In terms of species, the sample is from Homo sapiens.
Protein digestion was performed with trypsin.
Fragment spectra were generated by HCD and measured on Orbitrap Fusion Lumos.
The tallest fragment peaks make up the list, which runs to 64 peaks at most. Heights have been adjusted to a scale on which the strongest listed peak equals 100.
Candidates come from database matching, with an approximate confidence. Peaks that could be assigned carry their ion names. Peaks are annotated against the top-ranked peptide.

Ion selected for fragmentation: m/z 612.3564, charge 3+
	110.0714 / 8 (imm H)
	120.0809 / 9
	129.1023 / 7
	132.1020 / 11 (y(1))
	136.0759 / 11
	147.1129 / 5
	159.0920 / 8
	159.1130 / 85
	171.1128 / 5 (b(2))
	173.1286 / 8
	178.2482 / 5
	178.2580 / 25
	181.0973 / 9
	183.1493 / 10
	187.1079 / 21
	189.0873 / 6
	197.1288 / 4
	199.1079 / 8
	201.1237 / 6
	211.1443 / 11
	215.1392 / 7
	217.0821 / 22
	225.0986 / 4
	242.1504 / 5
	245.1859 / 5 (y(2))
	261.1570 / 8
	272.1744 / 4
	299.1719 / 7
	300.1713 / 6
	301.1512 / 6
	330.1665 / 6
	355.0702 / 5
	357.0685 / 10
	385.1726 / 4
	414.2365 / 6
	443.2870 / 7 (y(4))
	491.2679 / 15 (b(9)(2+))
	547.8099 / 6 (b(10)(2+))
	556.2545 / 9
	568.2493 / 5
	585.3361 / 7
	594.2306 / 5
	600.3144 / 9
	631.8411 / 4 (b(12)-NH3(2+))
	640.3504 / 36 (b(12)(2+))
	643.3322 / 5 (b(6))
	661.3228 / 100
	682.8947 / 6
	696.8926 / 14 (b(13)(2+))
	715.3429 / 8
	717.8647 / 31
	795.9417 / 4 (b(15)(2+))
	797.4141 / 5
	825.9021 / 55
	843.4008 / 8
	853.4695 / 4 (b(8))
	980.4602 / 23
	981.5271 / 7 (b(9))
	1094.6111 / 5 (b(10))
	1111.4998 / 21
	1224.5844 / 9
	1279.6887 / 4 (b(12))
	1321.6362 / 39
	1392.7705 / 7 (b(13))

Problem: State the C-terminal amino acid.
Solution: Residue: leucine or isoleucine (L/I).

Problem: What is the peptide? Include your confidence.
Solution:
1. GIHHPTPIQIQGIPTIL, probability 99%

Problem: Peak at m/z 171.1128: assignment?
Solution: That's b(2) at m/z 171.1128, in other words the first 2 residues (GI), charge 1+.

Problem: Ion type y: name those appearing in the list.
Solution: y1, y2 and y4.

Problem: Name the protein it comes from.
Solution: Probable ATP-dependent RNA helicase DDX41 (DDX41, Q9UJV9), residues 200 to 216.

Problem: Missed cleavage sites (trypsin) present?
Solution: Count: 0.